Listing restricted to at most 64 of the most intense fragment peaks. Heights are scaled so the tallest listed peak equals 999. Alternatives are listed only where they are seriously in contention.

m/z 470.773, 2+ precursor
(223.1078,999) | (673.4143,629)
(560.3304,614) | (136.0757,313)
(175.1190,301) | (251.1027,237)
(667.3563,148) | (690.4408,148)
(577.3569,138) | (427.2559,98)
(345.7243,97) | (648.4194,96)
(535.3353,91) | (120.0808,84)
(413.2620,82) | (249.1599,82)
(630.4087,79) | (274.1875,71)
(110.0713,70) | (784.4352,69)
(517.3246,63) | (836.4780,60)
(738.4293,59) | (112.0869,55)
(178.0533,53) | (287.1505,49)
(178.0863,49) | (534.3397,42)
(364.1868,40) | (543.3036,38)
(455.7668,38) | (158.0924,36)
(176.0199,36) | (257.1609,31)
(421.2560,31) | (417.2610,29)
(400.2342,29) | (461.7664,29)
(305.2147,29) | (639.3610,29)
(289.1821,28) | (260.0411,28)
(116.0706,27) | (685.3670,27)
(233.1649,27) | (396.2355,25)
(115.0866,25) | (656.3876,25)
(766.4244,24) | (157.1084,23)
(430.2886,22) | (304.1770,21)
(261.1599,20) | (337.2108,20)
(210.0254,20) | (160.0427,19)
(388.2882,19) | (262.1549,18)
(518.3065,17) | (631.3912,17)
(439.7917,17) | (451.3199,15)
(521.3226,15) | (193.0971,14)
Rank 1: SYIFRVR 0.99
Formula: C44H69N13O10
Share of listed intensity explained: 78%
Organism: Mus musculus
Precursor neutral mass: 939.531 Da
Assignments: {"223.1078": "a2", "673.4143": "y5-NH3", "560.3304": "y4-NH3", "136.0757": "Imm-Y", "175.1190": "y1", "251.1027": "b2", "667.3563": "b5", "690.4408": "y5", "577.3569": "y4", "427.2559": "y6 2+", "345.7243": "y5 2+", "120.0808": "Imm-F", "413.2620": "y3-NH3", "274.1875": "y2", "836.4780": "y6-NH3", "738.4293": "a6", "112.0869": "Imm-R-NH3", "364.1868": "b3", "158.0924": "y1-NH3", "257.1609": "y2-NH3", "417.2610": "IFR internal", "461.7664": "p-H2O 2+", "639.3610": "a5", "289.1821": "y4 2+", "233.1649": "IF-CO internal", "766.4244": "b6", "157.1084": "y1-H2O", "430.2886": "y3", "304.1770": "FR internal", "261.1599": "IF internal", "337.2108": "y5-NH3 2+"}

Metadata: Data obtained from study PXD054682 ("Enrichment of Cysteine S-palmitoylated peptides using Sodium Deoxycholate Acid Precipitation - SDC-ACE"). Species listed for the study: Acyrthosiphon pisum and Mus musculus. Digest: trypsin. Note that fragmentation was by HCD.